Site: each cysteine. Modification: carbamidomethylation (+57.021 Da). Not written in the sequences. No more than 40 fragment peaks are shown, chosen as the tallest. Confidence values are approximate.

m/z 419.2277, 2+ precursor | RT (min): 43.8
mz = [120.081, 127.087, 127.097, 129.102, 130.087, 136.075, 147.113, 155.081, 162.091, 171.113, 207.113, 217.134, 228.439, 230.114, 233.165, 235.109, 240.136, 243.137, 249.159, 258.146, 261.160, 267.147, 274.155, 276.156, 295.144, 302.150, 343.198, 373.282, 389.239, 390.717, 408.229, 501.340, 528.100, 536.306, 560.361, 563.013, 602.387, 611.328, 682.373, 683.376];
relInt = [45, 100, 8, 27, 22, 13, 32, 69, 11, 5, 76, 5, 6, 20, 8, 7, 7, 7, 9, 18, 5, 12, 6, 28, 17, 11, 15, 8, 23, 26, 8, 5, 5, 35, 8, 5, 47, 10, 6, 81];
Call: GPFFIEK, probability 99%
Modifications: none
Calculated monoisotopic mass: 836.4432 Da
Precursor mass error: -2.9 ppm
Bond coverage: 6 of 6
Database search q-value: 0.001
Measured neutral mass: 836.441 Da
Residues the ladder does not order: none
Peak assignments:
147.113: y1
276.156: y2
389.239: y3
536.306: y4
683.376: y5
390.717: y6^2+
155.081: b2
302.150: b3
129.102: y1-H2O
130.087: y1-NH3
258.146: y2-H2O
127.087: a2
274.155: a3
233.165: internal-FI-CO
261.160: internal-FI
267.147: internal-FF-CO
295.144: internal-FF
408.229: internal-FFI
120.081: Imm-F

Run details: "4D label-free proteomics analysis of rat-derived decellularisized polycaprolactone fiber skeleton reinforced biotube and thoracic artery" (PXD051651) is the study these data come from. Sample source (organism): Rattus norvegicus. Proteins were cut into peptides with trypsin. Data were collected with HCD fragmentation on Orbitrap Fusion.